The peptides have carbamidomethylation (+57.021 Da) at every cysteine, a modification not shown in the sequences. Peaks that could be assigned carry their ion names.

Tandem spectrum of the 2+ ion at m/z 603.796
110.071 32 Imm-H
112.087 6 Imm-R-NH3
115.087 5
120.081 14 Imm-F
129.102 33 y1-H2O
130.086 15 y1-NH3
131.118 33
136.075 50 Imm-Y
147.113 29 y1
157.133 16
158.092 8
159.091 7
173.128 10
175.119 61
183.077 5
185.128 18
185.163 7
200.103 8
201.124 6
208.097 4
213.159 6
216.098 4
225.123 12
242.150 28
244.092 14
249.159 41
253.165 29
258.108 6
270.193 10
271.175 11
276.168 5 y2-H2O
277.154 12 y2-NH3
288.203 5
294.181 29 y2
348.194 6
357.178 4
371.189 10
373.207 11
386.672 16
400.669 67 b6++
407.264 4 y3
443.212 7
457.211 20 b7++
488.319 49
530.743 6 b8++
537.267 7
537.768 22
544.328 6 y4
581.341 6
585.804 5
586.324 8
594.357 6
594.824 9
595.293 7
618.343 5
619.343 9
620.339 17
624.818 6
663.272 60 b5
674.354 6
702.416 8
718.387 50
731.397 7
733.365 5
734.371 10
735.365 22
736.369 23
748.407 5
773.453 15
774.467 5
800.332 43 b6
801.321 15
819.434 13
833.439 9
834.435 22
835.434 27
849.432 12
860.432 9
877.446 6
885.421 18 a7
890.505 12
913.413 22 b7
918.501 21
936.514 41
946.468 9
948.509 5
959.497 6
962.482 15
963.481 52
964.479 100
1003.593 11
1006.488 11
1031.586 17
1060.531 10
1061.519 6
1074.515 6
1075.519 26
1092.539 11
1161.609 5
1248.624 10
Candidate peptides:
#1 [Acetyl]-ARDYDHLFK (0.95)
Mods: acetylation on the N-terminus | Molecular formula: C55H79N15O16 | Monoisotopic mass: 1205.5829 Da | Share of listed intensity explained: 28% | Cleavages seen: 4 of 8 | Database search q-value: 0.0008
Looks chimeric with: YIAIVSTTVETKEPEK, 3+, precursor 603.33. Ions: b3 348.194, y3 373.207, y6 731.397, y7 860.432, y8 959.497, y11 1248.624

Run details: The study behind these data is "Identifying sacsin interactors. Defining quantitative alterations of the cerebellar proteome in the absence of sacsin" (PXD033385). Organisms in this study: Homo sapiens and Mus musculus. Digested with trypsin. Fragment ions were generated by HCD.